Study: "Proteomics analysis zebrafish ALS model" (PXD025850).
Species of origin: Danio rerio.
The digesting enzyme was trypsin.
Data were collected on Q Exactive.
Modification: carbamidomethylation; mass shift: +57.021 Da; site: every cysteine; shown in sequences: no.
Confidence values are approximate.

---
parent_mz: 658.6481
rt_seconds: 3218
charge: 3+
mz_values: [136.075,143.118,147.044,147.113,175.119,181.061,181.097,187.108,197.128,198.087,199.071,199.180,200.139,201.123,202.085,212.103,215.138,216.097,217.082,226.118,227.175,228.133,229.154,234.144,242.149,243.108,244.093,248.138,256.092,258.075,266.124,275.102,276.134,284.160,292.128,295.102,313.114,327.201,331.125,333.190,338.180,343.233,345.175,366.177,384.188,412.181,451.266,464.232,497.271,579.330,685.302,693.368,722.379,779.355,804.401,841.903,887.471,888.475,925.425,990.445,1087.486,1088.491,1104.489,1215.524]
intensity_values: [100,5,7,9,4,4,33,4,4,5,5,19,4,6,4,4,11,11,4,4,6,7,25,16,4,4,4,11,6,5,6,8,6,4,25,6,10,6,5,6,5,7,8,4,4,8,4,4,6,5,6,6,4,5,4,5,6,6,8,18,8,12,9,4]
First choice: YQLSIHQNPNSNNTESK [99%]
Modifications: none | Theoretical neutral mass: 1972.9239 Da | Matched intensity: 40% | Source protein: Sodium/potassium-transporting ATPase subunit alpha (atp1a1a.1, Q9DGL6) | Species: Danio rerio
Annotated peaks:
- 136.075: imm Y
- 292.128: b2
- 990.445: y9
- 234.144: y2
- 1104.489: y10
- 147.113: y1
- 275.102: b2-NH3
- 345.175: y3-H2O
- 685.302: y12^2
- 841.903: y15^2
- 779.355: y7
- 338.180: int. SIH
- 451.266: int. LSIH
- 1215.524: y11-NH3
- 464.232: y4